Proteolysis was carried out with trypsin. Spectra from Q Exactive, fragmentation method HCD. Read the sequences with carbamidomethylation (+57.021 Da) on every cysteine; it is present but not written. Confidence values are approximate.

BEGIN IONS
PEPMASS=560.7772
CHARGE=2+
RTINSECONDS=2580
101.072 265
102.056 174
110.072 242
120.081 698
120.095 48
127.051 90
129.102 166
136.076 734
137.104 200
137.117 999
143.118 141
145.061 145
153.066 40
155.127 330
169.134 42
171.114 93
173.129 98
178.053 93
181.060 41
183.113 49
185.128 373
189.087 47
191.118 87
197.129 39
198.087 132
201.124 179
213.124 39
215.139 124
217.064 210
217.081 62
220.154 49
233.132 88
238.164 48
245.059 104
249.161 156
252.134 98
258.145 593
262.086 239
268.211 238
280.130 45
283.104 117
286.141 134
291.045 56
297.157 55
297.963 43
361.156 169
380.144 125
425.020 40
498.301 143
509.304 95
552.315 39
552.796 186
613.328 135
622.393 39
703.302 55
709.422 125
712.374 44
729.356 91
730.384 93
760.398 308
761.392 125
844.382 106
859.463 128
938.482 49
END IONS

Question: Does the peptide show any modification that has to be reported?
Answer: Yes. The peptide carries the following: oxidation on M1 and a heavy SILAC label on K9.

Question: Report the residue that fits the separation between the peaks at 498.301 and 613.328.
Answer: Spacing 115.027 -> aspartate (D), residue mass 115.027.

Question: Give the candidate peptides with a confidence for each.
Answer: M[Oxidation]NVFDTELK[Label:13C(6)15N(2)] - 0.99

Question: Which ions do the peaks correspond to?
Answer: 137.117 -> y1-18; 120.081 -> F immonium; 155.127 -> y1; 760.398 -> y6; 262.086 -> b2; 268.211 -> y2; 102.056 -> E immonium; 361.156 -> b3; 498.301 -> y4; 613.328 -> y5; 198.087 -> b2-64; 859.463 -> y7; 245.059 -> b2-17; 297.157 -> b3-64